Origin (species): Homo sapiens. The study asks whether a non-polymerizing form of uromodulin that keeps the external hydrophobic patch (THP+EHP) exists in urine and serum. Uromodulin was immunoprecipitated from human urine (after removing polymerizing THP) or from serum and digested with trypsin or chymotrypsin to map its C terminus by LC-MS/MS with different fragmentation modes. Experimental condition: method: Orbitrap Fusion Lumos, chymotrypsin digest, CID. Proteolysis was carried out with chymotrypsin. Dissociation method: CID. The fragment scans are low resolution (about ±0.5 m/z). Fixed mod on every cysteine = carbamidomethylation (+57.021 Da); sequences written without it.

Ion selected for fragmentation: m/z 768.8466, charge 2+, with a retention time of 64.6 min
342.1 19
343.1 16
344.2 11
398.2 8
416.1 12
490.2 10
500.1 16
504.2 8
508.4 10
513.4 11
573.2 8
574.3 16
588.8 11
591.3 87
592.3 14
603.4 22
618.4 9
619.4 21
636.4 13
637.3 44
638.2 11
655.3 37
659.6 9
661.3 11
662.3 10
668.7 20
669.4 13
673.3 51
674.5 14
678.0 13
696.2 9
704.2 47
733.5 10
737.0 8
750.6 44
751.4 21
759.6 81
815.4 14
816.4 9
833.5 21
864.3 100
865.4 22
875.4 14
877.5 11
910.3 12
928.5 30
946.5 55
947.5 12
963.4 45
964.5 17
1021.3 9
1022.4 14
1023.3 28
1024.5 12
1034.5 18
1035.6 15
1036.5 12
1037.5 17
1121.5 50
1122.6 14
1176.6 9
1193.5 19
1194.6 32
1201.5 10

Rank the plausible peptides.
SQTVSAVCLPSASDD - very high

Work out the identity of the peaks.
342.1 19 ?
343.1 16 ?
344.2 11 ?
398.2 8 b4-H2O
416.1 12 b4
490.2 10 ?
500.1 16 ?
504.2 8 ?
508.4 10 ?
513.4 11 ?
573.2 8 y6-H2O
574.3 16 b6
588.8 11 ?
591.3 87 y6
592.3 14 y6 isotope
603.4 22 ?
618.4 9 ?
619.4 21 ?
636.4 13 ?
637.3 44 ?
638.2 11 ?
655.3 37 b7-H2O
659.6 9 ?
661.3 11 ?
662.3 10 ?
668.7 20 ?
669.4 13 ?
673.3 51 b7
674.5 14 b7 isotope
678.0 13 ?
696.2 9 ?
704.2 47 y7
733.5 10 ?
737.0 8 ?
750.6 44 ?
751.4 21 ?
759.6 81 prec-H2O++
815.4 14 b8-H2O
816.4 9 ?
833.5 21 b8
864.3 100 y8
865.4 22 y8 isotope
875.4 14 ?
877.5 11 ?
910.3 12 ?
928.5 30 b9-H2O
946.5 55 b9
947.5 12 b9 isotope
963.4 45 y9
964.5 17 y9 isotope
1021.3 9 ?
1022.4 14 ?
1023.3 28 ?
1024.5 12 ?
1034.5 18 y10
1035.6 15 ?
1036.5 12 ?
1037.5 17 ?
1121.5 50 y11
1122.6 14 y11 isotope
1176.6 9 ?
1193.5 19 ?
1194.6 32 ?
1201.5 10 b12

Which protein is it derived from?
Chymotrypsinogen A (P00766, Bos taurus), residues 115 to 129.

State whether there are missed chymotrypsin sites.
Zero missed sites.